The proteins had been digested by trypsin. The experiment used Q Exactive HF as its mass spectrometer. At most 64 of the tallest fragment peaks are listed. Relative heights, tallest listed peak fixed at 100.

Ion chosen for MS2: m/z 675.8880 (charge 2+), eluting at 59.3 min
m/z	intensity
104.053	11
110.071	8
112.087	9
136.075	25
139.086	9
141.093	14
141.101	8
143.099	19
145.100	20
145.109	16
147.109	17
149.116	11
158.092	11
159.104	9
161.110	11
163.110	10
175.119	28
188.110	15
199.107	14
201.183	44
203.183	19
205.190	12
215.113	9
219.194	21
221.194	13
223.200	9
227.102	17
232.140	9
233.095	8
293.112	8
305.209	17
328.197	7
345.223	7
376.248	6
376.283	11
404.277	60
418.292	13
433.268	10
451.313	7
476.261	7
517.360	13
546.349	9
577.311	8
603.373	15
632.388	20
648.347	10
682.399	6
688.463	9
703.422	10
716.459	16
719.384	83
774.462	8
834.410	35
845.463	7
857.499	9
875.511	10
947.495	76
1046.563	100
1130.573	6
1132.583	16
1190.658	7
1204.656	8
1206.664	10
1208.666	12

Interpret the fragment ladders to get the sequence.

A neutral mass of 1349.761 Da follows from the precursor at m/z 675.8880 with charge 2+.

Reading from the C-terminal end, the y series starts at water plus a proton (19.018):
y1 175.119: +156.101 = R
y2 232.140: +57.021 = G
y3 345.223: +113.083 = L/I
y4 476.261: +131.038 = M
y5 577.311: +101.050 = T
y6 648.347: +71.036 = A
y7 719.384: +71.037 = A
y8 834.410: +115.026 = D
y9 947.495: +113.085 = L/I
From the last y ion up to MH+: 403.27 = V with the terminal +304.21

b series (read from the N-terminus; start 1.007, a proton):
b1 404.277: +403.270 = V with the terminal +304.21
b2 517.360: +113.083 = L/I
b3 632.388: +115.028 = D
b4 703.422: +71.034 = A
b5 774.462: +71.040 = A
b6 875.511: +101.049 = T

Record: peptide [iTRAQ8plex]-VIDAATMLGR, matched; mass 1349.764 Da, calculated. Telling L from I takes more than these masses.

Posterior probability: 0.99
Interpreted peaks: imm(M) 104.053, imm(R-NH3) 112.087, y1-NH3+ 158.092, y1+ 175.119, y2-NH3+ 215.113, y2+ 232.140, internal TM 233.095, cleaved tag 305.209, y3-NH3+ 328.197, y3+ 345.223, a1+ 376.283, b1+ 404.277, y4+ 476.261, b2+ 517.360, y5+ 577.311, b3+ 632.388, y6+ 648.347, b4+ 703.422, y7+ 719.384, b5+ 774.462, y8+ 834.410, b6-H2O+ 857.499, b6+ 875.511, y9+ 947.495